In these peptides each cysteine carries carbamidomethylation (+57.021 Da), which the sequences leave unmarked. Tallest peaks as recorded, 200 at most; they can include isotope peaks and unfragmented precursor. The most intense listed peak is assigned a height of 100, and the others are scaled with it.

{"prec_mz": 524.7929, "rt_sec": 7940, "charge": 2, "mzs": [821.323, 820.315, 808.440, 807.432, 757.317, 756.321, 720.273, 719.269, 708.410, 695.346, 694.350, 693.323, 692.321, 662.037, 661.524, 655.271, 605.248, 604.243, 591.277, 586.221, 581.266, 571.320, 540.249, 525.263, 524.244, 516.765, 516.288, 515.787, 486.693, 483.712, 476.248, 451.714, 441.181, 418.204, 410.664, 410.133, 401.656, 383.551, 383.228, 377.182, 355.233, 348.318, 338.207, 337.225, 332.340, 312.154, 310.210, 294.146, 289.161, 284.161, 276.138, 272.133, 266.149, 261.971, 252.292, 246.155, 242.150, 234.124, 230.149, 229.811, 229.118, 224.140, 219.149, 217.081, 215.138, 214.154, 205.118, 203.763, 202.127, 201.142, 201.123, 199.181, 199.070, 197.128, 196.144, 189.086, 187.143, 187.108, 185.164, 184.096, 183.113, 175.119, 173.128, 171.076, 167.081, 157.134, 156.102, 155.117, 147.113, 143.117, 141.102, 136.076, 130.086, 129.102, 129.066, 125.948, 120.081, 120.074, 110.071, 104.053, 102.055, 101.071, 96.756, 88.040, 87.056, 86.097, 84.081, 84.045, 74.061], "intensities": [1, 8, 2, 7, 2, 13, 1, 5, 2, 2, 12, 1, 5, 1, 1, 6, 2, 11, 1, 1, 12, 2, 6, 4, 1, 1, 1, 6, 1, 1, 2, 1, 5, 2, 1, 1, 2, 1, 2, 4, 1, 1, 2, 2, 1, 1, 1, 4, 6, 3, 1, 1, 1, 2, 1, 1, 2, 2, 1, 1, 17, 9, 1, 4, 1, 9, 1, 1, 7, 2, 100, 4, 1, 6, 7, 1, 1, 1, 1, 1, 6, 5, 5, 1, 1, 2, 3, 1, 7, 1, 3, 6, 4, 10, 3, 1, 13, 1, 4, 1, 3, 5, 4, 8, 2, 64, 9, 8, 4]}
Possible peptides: {"QLILYENR": 0.99}
Modified residues: none
Monoisotopic mass: 1047.5713 Da
Matched intensity: 31%
Cleavages seen: 6 of 7
Order not fixed by the main ion series: Q1-L2
Assigned peaks: imm. E-18 = 84.05, imm. L/I = 86.10, imm. N = 87.06, a1 = 101.07, imm. E = 102.06, imm. Y = 136.08, y1 = 175.12, a2 = 214.15, b2-18 = 224.14, b2 = 242.15, y2-17 = 272.13, y2 = 289.16, b3-18 = 337.23, b3-17 = 338.21, b3 = 355.23, y3 = 418.20, p-18^2 = 515.79, p-18^2+i = 516.29, y4 = 581.27, y5 = 694.35, y6 = 807.43, y6+i = 808.44
Likely interfering peptide: DLTDYM[+15.9949]M[+15.9949]K [z=2] - y1 = 147.11, b2 = 229.12, y2 = 294.15, y3 = 441.18, y4 = 604.24, y5 = 719.27, y6 = 820.32

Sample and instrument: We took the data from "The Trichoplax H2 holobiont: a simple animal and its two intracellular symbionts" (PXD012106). Origin (species): Trichoplax sp. H2. Digestion protease: trypsin. Which instrument and fragmentation? Q Exactive and HCD.